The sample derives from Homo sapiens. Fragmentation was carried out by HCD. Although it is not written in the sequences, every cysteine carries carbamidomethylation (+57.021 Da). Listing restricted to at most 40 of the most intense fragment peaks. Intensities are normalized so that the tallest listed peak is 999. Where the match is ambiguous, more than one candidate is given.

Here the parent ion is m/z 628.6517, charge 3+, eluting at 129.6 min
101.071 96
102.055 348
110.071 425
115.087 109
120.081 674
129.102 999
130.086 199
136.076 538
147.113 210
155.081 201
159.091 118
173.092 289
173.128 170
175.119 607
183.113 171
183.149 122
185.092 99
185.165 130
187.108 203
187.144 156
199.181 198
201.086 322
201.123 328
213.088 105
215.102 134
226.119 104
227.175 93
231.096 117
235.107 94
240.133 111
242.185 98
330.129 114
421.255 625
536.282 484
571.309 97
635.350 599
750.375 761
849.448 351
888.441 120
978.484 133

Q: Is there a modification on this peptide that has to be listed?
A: No modification to report.

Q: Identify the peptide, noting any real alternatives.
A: AELKEYATEVDVDFVR
Confidence: secure

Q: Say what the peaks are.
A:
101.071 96 ?
102.055 348 E immonium
110.071 425 ?
115.087 109 ?
120.081 674 F immonium
129.102 999 ?
130.086 199 ?
136.076 538 Y immonium
147.113 210 ?
155.081 201 ?
159.091 118 ?
173.092 289 a2
173.128 170 ?
175.119 607 y1
183.113 171 ?
183.149 122 ?
185.092 99 ?
185.165 130 ?
187.108 203 internal VD-CO
187.144 156 ?
199.181 198 ?
201.086 322 b2
201.123 328 ?
213.088 105 internal TE-H2O
215.102 134 internal VD
226.119 104 ?
227.175 93 ?
231.096 117 internal TE
235.107 94 internal YA
240.133 111 ?
242.185 98 internal LK
330.129 114 internal DVD
421.255 625 y3
536.282 484 y4
571.309 97 b5
635.350 599 y5
750.375 761 y6
849.448 351 y7
888.441 120 b8-H2O
978.484 133 y8

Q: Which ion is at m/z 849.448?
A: The ion y7 accounts for m/z 849.448: the last 7 residues (VDVDFVR), charge 1+.

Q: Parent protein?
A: AP-1 complex subunit beta-1 (AP1B1, Q10567), residues 356 to 371 (not unique: other genes encoding it, 1).

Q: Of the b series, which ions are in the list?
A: b2 and b5.